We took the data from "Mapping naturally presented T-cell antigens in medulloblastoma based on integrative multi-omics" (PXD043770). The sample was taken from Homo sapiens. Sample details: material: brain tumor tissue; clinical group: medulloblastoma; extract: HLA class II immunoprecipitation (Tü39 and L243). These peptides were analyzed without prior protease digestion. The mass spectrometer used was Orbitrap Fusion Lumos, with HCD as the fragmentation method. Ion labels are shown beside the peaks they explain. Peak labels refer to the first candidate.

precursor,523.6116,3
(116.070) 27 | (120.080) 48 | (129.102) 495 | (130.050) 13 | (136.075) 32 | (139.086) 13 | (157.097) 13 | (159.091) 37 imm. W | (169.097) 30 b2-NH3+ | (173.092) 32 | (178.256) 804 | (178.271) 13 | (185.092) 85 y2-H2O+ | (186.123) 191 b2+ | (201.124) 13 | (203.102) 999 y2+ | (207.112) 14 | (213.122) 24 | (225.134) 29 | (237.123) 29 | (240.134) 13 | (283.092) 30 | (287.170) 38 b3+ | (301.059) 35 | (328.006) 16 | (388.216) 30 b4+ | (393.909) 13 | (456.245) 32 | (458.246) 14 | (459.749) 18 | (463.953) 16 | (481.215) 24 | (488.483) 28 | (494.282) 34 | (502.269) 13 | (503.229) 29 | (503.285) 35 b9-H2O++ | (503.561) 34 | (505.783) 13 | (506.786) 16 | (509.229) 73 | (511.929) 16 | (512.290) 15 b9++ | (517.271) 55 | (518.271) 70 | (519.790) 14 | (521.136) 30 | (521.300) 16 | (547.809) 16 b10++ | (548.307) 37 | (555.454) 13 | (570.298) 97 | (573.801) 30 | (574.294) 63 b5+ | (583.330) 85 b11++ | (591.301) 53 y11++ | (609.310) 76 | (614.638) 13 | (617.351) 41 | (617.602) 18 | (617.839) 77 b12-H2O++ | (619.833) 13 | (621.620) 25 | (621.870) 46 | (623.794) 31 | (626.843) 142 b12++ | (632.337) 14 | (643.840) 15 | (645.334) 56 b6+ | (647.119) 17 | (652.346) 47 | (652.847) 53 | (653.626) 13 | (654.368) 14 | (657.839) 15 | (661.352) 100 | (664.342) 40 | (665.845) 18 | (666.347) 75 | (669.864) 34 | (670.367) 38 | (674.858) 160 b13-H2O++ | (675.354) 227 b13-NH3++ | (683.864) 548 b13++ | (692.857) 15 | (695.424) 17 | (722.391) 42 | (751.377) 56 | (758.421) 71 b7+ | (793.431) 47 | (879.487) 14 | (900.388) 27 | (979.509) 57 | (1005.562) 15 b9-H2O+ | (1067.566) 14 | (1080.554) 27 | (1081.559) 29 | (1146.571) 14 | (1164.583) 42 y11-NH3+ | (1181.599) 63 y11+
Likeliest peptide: GKTTWAIKHAASNPS
Estimated probability: 0.99
Mods: none | Precursor error: +1.5 ppm | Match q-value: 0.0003 | Species: Homo sapiens | Observed mass: 1567.813 Da | Order not shown by the fragments: G1-K2, K8-H9, P14-S15